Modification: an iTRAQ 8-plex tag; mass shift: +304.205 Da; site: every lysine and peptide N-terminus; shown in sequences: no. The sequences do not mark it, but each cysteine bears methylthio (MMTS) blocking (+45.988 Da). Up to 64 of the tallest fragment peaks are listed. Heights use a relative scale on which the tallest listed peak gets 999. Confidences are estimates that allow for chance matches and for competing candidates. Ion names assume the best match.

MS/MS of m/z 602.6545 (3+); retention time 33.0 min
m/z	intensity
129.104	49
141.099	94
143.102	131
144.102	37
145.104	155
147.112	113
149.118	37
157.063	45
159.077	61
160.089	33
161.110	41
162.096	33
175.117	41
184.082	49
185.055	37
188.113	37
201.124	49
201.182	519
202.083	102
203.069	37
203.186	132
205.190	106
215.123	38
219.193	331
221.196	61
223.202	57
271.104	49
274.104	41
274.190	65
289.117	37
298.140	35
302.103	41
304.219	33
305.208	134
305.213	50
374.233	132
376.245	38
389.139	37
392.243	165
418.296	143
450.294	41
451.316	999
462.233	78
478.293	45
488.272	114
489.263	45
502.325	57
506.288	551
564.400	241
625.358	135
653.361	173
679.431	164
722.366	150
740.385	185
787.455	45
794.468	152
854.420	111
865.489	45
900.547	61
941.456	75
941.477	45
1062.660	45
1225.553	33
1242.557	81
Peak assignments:
| m/z | ion |
|---|---|
| 451.316 | y1+ +K |
| 564.400 | y2+ +I |
| 679.431 | y3+ +D |
| 794.468 | y4+ +D |
| 865.489 | y5+ +A |
| 392.243 | b1+ +S |
| 506.288 | b2+ +N |
| 653.361 | b3+ +F |
| 740.385 | b4+ +S |
| 854.420 | b5+ +N |
| 941.456 | b6+ +S |
| 1242.557 | b9+ +ADD |
| 274.190 | y2-NH3++ |
| 488.272 | b2-H2O+ |
| 489.263 | b2-NH3+ |
| 722.366 | b4-H2O+ |
| 478.293 | a2+ |
| 625.358 | a3+ |
| 159.077 | int(SA) |
| 202.083 | int(SN) |
| 274.104 | int(SAD) |
| 305.213 | cleaved tag |
Call: SNFSNSADDIK
Est. probability: 0.99
Lower-ranked matches: none
Theoretical neutral mass: 1804.9417 Da
Error: +0.0 ppm
Intensity explained: 53%
Backbone bonds with an ion: 10 of 10
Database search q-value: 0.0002
Protein: Chromobox protein homolog 5 (CBX5, P45973)
Protein positions: 92-102
Protein's organism: Homo sapiens
Precursor neutral mass: 1804.942 Da
Stretches of unproven order: none

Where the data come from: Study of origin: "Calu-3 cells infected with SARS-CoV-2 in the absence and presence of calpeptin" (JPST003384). The origin of the sample is Homo sapiens. Digestion was done with trypsin. Analysis was carried out on TripleTOF 5600.